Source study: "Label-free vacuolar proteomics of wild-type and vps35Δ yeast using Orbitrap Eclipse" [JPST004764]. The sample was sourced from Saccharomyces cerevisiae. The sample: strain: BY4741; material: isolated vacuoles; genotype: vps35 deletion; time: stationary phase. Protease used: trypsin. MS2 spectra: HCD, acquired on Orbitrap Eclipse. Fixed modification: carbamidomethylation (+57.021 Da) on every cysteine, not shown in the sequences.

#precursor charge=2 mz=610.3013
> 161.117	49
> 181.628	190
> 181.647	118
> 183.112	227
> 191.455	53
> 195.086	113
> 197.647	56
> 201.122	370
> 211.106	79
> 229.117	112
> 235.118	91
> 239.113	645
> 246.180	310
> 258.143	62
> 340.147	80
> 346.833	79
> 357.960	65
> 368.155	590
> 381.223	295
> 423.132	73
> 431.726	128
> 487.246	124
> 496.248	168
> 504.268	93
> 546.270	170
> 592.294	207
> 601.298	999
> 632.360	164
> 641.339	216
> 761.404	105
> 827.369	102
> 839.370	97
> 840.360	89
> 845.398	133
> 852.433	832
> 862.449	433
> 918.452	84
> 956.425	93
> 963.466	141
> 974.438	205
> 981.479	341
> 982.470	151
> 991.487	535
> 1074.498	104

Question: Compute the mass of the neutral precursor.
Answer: 1218.588 Da, the result of (m/z minus 1.00728) times 2.

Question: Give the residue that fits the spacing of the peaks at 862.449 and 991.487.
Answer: The gap comes to 129.038. The residue that fits is glutamate (E), residue mass 129.043.

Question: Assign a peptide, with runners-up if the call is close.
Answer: EVETEKEEVK (90%)

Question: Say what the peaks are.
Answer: 601.298 (parent-H2O²⁺), 991.487 (y8), 862.449 (y7), 201.122 (a2), 246.180 (y2), 974.438 (b8), 496.248 (y8²⁺), 632.360 (y5), 845.398 (b7), 431.726 (y7²⁺), 487.246 (y4-NH3), 229.117 (b2), 761.404 (y6), 827.369 (b7-H2O), 504.268 (y4), 956.425 (b8-H2O), 340.147 (b3-H2O), 211.106 (b2-H2O), 258.143 (int(EK))

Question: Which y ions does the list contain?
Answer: y2, y4, y5, y6, y7 and y8.